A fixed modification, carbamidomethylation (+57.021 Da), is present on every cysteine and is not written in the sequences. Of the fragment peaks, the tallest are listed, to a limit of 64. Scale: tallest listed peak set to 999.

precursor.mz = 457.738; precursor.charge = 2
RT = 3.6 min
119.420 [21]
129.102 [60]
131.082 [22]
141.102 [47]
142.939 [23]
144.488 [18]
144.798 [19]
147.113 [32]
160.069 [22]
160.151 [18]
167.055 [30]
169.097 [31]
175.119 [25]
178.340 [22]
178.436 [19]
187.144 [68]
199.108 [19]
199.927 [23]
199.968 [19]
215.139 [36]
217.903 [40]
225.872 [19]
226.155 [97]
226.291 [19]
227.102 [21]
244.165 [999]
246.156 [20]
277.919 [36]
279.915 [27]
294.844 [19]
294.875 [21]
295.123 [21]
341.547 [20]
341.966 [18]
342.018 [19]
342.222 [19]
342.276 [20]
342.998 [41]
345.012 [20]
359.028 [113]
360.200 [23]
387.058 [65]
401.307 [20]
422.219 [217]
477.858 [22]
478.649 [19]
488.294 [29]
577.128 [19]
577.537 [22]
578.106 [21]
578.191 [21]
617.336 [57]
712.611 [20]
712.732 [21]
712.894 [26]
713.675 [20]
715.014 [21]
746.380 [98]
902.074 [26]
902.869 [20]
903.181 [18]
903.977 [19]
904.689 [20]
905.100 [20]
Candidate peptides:
#1 APEEK[GG]AR (99%)
Modifications: a diglycine remnant of ubiquitin on K5
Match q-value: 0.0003
From protein: Elongation factor Tu (A0A0F7SMP1)
Species: Phaffia rhodozyma
Measured neutral mass: 913.461 Da
Annotation: 141.10: a2, 169.10: b2, 175.12: y1, 246.16: y2, 422.22: y6(2+), 488.29: y3, 617.34: y4, 746.38: y5

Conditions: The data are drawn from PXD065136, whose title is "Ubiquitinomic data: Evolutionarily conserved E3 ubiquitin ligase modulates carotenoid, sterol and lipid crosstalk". Taxon: Phaffia rhodozyma. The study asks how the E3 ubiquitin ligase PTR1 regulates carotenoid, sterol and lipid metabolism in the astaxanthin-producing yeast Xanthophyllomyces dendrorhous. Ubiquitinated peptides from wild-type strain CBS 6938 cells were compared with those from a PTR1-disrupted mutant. Enzyme: trypsin. Spectra were recorded on Q Exactive HF-X using HCD fragmentation.